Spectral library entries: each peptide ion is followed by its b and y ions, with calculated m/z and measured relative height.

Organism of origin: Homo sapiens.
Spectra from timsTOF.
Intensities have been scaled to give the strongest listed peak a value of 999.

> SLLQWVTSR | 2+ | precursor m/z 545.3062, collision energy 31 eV
201.12; 69 <b2> / 262.15; 82 <y2>
314.21; 160 <b3> / 363.20; 112 <y3>
442.27; 139 <b4> / 462.27; 468 <y4>
628.35; 62 <b5> / 648.35; 999 <y5>
727.41; 66 <b6> / 776.40; 229 <y6>
889.49; 220 <y7> / 1002.57; 34 <y8>

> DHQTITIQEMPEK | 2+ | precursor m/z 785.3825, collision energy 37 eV
253.09; 598 <b2> / 373.21; 530 <y3>
381.15; 679 <b3> / 482.20; 999 <b4>
504.25; 285 <y4> / 595.28; 353 <b5>
696.33; 306 <b6> / 761.35; 367 <y6>
809.42; 251 <b7> / 874.43; 340 <y7>
937.47; 380 <b8> / 975.48; 299 <y8>
1066.52; 224 <b9> / 1088.57; 251 <y9>
1189.61; 843 <y10> / 1197.56; 550 <b10>
1317.67; 666 <y11>

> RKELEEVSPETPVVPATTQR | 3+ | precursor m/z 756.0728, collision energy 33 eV
535.30; 476 <y10++> / 599.31; 567 <b10++>
648.35; 358 <y12++> / 649.83; 999 <b11++>
673.36; 266 <y6> / 698.36; 501 <b12++>
747.89; 423 <b13++> / 772.43; 305 <y7>
797.43; 628 <b14++> / 884.48; 327 <b7>
968.55; 292 <y9> / 971.52; 406 <b8>
1298.66; 192 <b11>

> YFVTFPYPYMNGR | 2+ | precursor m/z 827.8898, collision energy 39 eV
311.14; 999 <b2> / 346.18; 511 <y3>
410.21; 477 <b3> / 477.22; 380 <y4>
511.26; 238 <b4> / 640.29; 551 <y5>
658.32; 369 <b5> / 737.34; 500 <y6>
900.40; 585 <y7> / 997.46; 885 <y8>
1015.49; 329 <b8> / 1144.52; 431 <y9>
1178.56; 346 <b9> / 1245.57; 358 <y10>
1344.64; 233 <y11>

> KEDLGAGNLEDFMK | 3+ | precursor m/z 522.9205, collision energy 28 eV
373.17; 423 <b3> / 391.69; 539 <y6++>
425.22; 286 <y3> / 449.74; 493 <b9++>
486.26; 597 <b4> / 540.25; 303 <y4>
541.25; 240 <y10++> / 543.28; 207 <b5>
614.31; 332 <b6> / 655.31; 501 <y12++>
669.29; 999 <y5> / 671.34; 427 <b7>
782.38; 348 <y6> / 785.38; 435 <b8>
896.42; 311 <y7> / 898.46; 145 <b9>
953.44; 220 <y8>

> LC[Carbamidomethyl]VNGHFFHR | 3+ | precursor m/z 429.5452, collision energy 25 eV
274.12; 368 <b2> / 312.18; 400 <y2>
372.19; 740 <y5++> / 373.19; 422 <b3>
457.72; 877 <y7++> / 459.25; 627 <y3>
487.23; 999 <b4> / 507.26; 777 <y8++>
587.27; 740 <y9++> / 606.31; 522 <y4>
743.37; 390 <y5> / 800.40; 259 <y6>
914.44; 813 <y7>

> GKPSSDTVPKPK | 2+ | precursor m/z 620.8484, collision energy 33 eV
244.17; 999 <y2> / 372.26; 614 <y3>
457.24; 346 <b5> / 469.31; 424 <y4>
568.38; 581 <y5> / 572.27; 307 <b6>
669.43; 340 <y6> / 772.38; 366 <b8>
784.46; 346 <y7> / 871.49; 255 <y8>
958.52; 516 <y9> / 997.53; 300 <b10>
1055.57; 679 <y10>